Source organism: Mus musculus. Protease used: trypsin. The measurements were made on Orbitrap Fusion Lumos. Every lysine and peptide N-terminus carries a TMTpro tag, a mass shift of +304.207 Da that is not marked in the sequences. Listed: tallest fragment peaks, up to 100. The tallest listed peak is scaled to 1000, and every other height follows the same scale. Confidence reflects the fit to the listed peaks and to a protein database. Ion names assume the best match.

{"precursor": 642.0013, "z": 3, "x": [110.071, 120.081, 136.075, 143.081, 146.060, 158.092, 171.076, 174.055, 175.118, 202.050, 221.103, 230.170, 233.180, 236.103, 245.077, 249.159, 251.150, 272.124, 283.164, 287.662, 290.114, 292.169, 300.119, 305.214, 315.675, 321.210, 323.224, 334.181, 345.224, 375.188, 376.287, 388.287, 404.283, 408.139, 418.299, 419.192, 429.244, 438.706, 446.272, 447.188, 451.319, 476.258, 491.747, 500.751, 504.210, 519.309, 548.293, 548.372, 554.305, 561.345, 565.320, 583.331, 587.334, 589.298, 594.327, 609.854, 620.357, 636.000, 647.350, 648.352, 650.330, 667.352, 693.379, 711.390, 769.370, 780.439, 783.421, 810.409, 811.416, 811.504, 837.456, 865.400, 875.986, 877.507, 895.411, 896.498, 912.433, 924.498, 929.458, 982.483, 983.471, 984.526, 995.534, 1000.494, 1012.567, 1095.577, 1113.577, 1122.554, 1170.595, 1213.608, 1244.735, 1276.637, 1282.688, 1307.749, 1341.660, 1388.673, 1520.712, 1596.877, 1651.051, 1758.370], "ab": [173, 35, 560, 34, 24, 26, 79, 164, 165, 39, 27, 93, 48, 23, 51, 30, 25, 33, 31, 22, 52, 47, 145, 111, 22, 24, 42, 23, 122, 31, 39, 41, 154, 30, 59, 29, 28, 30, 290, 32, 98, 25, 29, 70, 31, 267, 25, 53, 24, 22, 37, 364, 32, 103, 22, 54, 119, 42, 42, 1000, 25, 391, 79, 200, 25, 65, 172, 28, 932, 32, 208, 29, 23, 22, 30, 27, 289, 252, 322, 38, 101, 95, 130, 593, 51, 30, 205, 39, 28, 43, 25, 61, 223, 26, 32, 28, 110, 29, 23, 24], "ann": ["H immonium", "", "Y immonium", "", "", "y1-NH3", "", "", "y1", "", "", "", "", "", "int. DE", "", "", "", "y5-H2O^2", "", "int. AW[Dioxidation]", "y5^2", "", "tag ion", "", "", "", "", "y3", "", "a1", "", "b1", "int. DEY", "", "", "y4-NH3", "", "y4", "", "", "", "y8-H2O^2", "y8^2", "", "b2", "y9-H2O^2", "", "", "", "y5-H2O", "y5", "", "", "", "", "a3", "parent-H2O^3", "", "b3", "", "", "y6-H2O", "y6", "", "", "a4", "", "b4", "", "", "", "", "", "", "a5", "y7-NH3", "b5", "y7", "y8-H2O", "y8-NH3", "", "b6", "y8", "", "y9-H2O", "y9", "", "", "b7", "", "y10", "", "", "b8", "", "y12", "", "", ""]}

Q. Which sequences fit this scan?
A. VDEYLAW[Dioxidation]QHTGLR [strong, 90%]